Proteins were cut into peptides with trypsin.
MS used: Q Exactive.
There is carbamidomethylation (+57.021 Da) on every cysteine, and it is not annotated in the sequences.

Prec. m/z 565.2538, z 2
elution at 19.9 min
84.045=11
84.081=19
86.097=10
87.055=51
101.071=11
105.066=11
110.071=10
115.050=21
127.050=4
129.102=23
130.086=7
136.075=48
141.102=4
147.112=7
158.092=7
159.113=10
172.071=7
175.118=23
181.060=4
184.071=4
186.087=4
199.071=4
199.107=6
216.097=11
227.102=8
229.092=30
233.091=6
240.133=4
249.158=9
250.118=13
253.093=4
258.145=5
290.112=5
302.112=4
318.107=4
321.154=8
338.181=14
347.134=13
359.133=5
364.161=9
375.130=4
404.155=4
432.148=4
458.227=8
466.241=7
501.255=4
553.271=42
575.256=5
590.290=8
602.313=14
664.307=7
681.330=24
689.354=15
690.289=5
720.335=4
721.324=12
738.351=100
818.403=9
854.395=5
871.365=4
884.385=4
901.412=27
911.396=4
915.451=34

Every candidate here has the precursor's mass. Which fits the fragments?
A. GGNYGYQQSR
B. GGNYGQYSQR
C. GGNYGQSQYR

Candidate C.

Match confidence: secure
Fragment assignments: {"y6": 738.351, "a2": 87.055, "imm Y": 136.075, "y4": 553.271, "b3": 229.092, "y7": 901.412, "y5": 681.330, "y1": 175.118, "b2": 115.050, "y2": 338.181, "y6-NH3": 721.324, "internal-QS": 216.097, "imm Q-NH3": 84.045, "imm Q": 101.071, "y2-NH3": 321.154, "internal-GN": 172.071, "y3": 466.241, "y5-NH3": 664.307, "y1-NH3": 158.092, "y6-H2O": 720.335, "y7-NH3": 884.385, "b5-NH3": 432.148, "b4-NH3": 375.130, "internal-GQ": 186.087}